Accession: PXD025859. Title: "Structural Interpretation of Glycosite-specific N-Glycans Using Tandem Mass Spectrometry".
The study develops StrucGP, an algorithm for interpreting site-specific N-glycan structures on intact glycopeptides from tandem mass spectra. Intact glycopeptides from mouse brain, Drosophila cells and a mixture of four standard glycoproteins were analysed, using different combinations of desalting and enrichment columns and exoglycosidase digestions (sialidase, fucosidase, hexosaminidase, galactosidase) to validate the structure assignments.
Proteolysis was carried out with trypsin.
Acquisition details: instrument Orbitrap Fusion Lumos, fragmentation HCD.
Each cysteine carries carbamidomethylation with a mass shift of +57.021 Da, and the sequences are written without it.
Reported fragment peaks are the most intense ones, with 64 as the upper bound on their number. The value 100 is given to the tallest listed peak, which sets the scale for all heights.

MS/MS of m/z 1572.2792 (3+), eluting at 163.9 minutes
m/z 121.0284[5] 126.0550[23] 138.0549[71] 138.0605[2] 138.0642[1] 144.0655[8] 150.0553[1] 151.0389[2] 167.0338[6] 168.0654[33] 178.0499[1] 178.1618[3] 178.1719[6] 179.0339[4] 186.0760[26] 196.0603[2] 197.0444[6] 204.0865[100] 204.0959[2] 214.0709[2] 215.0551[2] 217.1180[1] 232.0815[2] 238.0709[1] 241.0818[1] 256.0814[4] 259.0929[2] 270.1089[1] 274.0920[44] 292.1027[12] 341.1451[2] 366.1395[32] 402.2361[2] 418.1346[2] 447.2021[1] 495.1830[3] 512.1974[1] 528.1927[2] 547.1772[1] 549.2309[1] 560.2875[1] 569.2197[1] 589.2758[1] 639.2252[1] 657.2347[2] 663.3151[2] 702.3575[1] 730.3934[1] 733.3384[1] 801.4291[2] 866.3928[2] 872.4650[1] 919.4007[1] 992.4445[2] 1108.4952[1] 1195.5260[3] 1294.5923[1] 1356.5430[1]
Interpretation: no reliable match
Measured neutral mass: 4713.816 Da